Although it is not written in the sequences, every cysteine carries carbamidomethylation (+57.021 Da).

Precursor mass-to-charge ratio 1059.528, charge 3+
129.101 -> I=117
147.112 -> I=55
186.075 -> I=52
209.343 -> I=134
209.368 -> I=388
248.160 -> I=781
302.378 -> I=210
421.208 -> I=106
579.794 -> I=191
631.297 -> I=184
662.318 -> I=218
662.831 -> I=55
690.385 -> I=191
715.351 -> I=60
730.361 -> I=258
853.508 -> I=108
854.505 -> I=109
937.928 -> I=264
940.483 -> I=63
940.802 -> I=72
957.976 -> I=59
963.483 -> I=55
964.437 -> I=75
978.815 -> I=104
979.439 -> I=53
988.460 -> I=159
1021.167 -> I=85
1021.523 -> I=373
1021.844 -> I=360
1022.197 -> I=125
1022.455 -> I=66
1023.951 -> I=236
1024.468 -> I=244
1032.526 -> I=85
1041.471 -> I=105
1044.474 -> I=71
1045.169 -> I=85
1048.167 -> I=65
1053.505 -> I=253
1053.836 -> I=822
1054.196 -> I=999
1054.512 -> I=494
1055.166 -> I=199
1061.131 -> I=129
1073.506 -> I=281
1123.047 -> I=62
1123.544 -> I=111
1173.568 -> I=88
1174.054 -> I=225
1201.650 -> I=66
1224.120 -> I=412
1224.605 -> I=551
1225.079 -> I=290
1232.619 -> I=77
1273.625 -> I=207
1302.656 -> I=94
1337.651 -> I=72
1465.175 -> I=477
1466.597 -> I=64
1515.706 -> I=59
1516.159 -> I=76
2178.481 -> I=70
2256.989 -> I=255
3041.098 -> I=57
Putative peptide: DKDGSKVTTVVATPGQGPDRPQEVSYTDTK
Confidence: high
Modified residues: none
Calculated monoisotopic mass: 3175.5633 Da
Taxon: Homo sapiens
Precursor neutral mass: 3175.562 Da
Order not shown by the fragments: K2-S5, V11-A12, P14-D19, R20-D28
Assigned peaks: y1-H2O 129.10, y1 147.11, y2 248.16, b6 631.30, y11^2 662.32, b7 730.36, y17^2 937.93, y18-H2O^2 979.44, y18^2 988.46, y29^3 1021.17, prec-H2O^3 1053.51, prec-NH3^3 1053.84, y20^2 1073.51, y21^2 1123.05, y21^2 iso1 1123.54, y22^2 1173.57, b23-NH3^2 1174.05, b12 1201.65, y23^2 1224.12, y24^2 1273.63, b13 1302.66, y25^2 1337.65, b28^2 1465.18, b29^2 1515.71

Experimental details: The sample originates from Homo sapiens. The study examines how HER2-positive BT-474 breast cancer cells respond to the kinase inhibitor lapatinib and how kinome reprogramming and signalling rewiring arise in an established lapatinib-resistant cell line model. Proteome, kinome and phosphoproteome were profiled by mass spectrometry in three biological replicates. Recorded for this sample: material: cultured breast cancer cells. Digestion enzyme: trypsin. Fragmented by HCD.